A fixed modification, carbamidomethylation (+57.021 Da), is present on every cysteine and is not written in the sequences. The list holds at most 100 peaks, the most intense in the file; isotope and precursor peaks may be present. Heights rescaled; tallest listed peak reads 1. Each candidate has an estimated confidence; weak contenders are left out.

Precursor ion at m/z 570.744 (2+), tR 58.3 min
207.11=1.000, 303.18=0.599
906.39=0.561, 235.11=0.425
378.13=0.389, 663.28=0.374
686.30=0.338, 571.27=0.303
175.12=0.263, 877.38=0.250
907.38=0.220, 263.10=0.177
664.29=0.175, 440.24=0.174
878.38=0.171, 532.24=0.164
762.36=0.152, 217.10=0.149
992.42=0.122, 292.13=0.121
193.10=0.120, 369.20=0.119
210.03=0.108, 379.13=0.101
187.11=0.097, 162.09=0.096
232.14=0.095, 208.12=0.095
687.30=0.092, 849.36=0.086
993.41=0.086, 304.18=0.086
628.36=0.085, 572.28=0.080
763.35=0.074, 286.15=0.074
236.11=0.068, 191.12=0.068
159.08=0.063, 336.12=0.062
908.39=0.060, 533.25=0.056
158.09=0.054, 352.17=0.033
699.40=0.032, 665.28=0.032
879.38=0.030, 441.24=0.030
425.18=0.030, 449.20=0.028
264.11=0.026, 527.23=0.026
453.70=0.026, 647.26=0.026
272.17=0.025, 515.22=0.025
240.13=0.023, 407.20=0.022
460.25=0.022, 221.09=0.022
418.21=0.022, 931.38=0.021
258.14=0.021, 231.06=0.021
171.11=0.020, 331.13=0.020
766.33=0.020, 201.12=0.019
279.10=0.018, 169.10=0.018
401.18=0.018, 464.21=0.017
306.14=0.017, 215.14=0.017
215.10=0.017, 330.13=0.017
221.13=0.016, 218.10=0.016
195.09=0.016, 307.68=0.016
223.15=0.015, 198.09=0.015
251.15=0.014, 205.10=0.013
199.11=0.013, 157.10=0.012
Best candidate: SFGYDMAHGR, fairly high, 90%
Calculated mass: 1139.4818 Da
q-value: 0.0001
Annotated peaks:
y1-17: 158.09
y1: 175.12
int(GY-28): 193.10
int(HG): 195.09
int(FG): 205.10
a2: 207.11
a2 isotope: 208.12
b2-18: 217.10
b2-18 isotope: 218.10
int(GY): 221.09
y2: 232.14
b2: 235.11
b2 isotope: 236.11
int(YD): 279.10
b3: 292.13
int(GYD): 336.12
y3-17: 352.17
y3: 369.20
y7^2: 425.18
y4: 440.24
y4 isotope: 441.24
y8^2: 453.70
y9^2: 527.23
y6: 686.30
y6 isotope: 687.30
y7: 849.36
y8: 906.39
y8 isotope: 907.38
y8 2nd isotope: 908.39
Probably mixed in: FDDVMNDQR (2+, m/z 570.24): b2 263.10, y2 303.18, b3 378.13, y3 418.21, y4 532.24, y5 663.28, y6 762.36, y7 877.38

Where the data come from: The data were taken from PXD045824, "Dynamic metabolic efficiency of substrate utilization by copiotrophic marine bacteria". The study's record names Alteromonas macleodii and Ruegeria pomeroyi DSS-3. Recorded for this sample: strain: DSS-3; material: cells; medium: acetate. Protease used: trypsin. Which instrument? Orbitrap Fusion.